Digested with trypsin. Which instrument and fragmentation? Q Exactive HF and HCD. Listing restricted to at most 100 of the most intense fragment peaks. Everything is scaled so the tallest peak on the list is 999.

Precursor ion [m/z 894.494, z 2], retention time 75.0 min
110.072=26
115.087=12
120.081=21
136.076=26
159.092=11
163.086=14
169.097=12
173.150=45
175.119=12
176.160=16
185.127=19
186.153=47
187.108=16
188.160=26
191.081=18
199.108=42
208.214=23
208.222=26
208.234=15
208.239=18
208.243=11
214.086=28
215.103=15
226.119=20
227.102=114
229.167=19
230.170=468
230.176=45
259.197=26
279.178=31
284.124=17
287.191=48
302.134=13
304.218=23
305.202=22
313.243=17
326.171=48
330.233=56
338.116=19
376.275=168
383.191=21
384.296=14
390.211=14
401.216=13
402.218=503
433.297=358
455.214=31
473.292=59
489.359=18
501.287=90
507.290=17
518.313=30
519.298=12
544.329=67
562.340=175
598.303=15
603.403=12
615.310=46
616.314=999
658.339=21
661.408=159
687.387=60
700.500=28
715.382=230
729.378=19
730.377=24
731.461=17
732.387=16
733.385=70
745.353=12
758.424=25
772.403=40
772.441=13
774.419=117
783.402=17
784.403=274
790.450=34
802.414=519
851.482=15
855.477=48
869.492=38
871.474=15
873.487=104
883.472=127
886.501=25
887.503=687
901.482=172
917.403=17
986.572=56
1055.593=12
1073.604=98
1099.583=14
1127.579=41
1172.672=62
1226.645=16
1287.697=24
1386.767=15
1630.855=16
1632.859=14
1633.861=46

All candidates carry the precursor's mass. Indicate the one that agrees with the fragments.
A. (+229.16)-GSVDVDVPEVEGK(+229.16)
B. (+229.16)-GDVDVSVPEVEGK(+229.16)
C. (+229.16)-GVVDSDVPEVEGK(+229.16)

Candidate B. In terms of matched b and y ions, the counts are 15 for A, 20 for B and 13 for C.

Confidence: 99%
Explained peaks: 616.314 b4 | 887.503 y6 | 802.414 b6 | 402.218 b2 | 230.170 whole tag | 433.297 y2 | 784.403 b6-H2O | 715.382 b5 | 562.340 y3 | 901.482 b7 | 376.275 y1 | 661.408 y4 | 883.472 b7-H2O | 774.419 a6 | 227.102 PE internal | 873.487 a7 | 1073.604 y8 | 501.287 b3 | 544.329 y3-H2O | 1172.672 y9 | 687.387 a5 | 473.292 a3 | 986.572 y7 | 287.191 b1 | 326.171 VPE internal | 199.108 PE-CO internal | 1127.579 b9 | 869.492 y6-H2O | 790.450 y5 | 455.214 PEVE internal | 259.197 a1 | 1287.697 y10 | 284.124 DVS-H2O internal | 187.108 VS internal | 1226.645 b10 | 1386.767 y11 | 598.303 b4-H2O | 215.103 DV internal | 1099.583 a9 | 772.441 y5-H2O | 302.134 DVS internal | 169.097 VS-H2O internal | 1055.593 y8-H2O